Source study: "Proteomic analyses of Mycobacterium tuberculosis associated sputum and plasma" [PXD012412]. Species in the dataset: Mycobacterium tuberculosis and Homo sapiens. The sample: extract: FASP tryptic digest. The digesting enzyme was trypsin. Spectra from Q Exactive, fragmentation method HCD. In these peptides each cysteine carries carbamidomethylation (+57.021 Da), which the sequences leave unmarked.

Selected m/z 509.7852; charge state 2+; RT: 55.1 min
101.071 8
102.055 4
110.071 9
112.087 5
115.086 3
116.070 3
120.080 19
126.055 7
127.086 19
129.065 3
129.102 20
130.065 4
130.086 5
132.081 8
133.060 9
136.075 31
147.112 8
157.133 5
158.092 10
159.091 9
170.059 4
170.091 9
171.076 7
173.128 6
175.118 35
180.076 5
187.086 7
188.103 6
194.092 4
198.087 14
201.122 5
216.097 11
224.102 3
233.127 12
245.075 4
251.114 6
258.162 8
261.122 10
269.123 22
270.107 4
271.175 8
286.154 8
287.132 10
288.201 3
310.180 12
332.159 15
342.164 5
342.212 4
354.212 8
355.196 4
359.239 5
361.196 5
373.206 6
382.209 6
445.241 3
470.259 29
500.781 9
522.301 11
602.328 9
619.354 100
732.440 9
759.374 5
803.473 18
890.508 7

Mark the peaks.
101.07 -> a_1; 112.09 -> imm R-NH3; 136.08 -> imm Y; 158.09 -> y_1-NH3; 175.12 -> y_1; 188.10 -> a_2; 198.09 -> b_2-H2O; 216.10 -> b_2; 233.13 -> internal PY-CO; 261.12 -> internal PY; 269.12 -> b_3-H2O; 270.11 -> b_3-NH3; 271.18 -> y_2-NH3; 287.13 -> b_3; 288.20 -> y_2; 310.18 -> y_5++; 332.16 -> internal PYA; 342.21 -> y_3-NH3; 359.24 -> y_3; 382.21 -> b_4-H2O; 445.24 -> internal AIPY; 500.78 -> precursor-H2O++; 522.30 -> y_4; 602.33 -> y_5-NH3; 619.35 -> y_5; 732.44 -> y_6; 803.47 -> y_7; 890.51 -> y_8

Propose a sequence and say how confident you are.
#1 QSAIPYALR | almost certain, 99%